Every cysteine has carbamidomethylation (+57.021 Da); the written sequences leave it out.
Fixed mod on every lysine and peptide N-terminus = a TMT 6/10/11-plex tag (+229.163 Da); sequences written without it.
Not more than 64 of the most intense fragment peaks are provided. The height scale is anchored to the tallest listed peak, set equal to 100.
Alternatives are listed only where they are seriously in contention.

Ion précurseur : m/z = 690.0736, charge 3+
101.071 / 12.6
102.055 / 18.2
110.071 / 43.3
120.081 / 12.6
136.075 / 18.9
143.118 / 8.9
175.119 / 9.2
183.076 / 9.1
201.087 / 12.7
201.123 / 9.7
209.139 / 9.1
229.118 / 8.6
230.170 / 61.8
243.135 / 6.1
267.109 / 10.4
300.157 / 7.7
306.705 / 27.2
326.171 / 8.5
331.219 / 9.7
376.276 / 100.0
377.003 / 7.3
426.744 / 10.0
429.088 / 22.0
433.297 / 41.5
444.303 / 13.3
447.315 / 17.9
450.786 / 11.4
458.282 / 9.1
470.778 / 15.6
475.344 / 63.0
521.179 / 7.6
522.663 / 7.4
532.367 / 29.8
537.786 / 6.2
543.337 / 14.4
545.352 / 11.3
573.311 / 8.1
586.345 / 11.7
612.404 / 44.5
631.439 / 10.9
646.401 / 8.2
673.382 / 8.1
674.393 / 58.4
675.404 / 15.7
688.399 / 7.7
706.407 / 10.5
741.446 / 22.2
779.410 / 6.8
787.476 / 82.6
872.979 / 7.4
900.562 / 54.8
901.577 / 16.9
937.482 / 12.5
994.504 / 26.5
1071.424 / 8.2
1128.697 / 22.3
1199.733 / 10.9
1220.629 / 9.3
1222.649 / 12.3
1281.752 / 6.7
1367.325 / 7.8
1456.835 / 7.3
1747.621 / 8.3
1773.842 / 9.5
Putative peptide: TLTELILDAQEHVK
P(correct): 0.99
Mods: only the fixed ones | Molecular formula: C87[13C]8H160N20[15N]2O28 | Error: +0.4 ppm | Matched intensity: 58% | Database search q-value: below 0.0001 | Protein match: Nucleolar transcription factor 1 (Ubtf, P25977) | Precursor neutral mass: 2067.199 Da | Order not fixed by the main ion series: L7-D8, A9-Q10
Annotation: 101.071 -> immonium Q | 102.055 -> immonium E | 110.071 -> immonium H | 201.123 -> internal-LD-CO | 229.118 -> internal-LD | 230.170 -> tag ion | 243.135 -> internal-EL | 267.109 -> internal-EH | 300.157 -> internal-LDA | 306.705 -> y3²⁺ | 331.219 -> b1 | 376.276 -> y1 | 426.744 -> y5-NH3²⁺ | 444.303 -> b2 | 470.778 -> y6²⁺ | 475.344 -> y2 | 545.352 -> b3 | 612.404 -> y3 | 646.401 -> a4 | 674.393 -> b4 | 741.446 -> y4 | 787.476 -> b5 | 900.562 -> b6

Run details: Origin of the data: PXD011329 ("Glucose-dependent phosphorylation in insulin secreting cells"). Sample origin: Rattus norvegicus. RIPA lysis, TCEP reduction, iodoacetamide alkylation, methanol/chloroform precipitation, trypsin/LysC digestion, TMT10plex labelling and pooling, TiO2 phosphopeptide enrichment; nano RP-LC MS/MS on an LTQ Orbitrap Elite with C18 PepMap columns. The sample: strain: INS-1E; material: cell lysate; medium: Krebs-Ringer bicarbonate HEPES buffer; multiplexed conditions: high glucose 16.7 mM and low glucose 2.5 mM at 5, 30 and 60 min. Protease used: trypsin. Which instrument? LTQ Orbitrap Elite.